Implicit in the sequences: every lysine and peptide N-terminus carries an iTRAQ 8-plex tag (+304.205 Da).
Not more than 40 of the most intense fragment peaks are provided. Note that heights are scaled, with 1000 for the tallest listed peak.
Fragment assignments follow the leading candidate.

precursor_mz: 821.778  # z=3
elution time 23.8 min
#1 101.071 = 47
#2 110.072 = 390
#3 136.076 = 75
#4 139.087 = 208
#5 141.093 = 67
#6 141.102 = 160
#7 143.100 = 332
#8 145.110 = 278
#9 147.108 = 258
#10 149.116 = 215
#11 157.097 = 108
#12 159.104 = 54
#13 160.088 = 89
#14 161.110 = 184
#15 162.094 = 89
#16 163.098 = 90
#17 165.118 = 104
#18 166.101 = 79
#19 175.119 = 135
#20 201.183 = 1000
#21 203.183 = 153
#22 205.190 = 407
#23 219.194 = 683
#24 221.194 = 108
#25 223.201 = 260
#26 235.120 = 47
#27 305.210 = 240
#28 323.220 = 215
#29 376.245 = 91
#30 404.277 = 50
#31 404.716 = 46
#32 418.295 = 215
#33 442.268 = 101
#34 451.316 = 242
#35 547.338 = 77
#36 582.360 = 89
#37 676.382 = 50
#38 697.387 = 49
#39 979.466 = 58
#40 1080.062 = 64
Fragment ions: {"immonium Q": 101.071, "cleaved tag": 305.210, "b1": 418.295, "y1": 451.316, "b2": 547.338, "y2": 582.360, "b3": 676.382, "y3": 697.387, "b6": 979.466}
ID: IEEGMDQINKDMK - 0.90
Calculated monoisotopic mass: 2462.3277 Da
Cleavages seen: 7 of 12
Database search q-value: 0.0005
Measured neutral mass: 2462.312 Da

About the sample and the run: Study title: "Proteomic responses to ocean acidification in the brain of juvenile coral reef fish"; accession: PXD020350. The sample comes from Acanthochromis polyacanthus. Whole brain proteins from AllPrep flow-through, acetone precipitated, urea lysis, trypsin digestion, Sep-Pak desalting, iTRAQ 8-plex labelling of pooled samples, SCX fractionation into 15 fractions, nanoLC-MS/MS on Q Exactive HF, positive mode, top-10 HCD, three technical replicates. Proteolysis was carried out with trypsin. Which instrument? Q Exactive HF.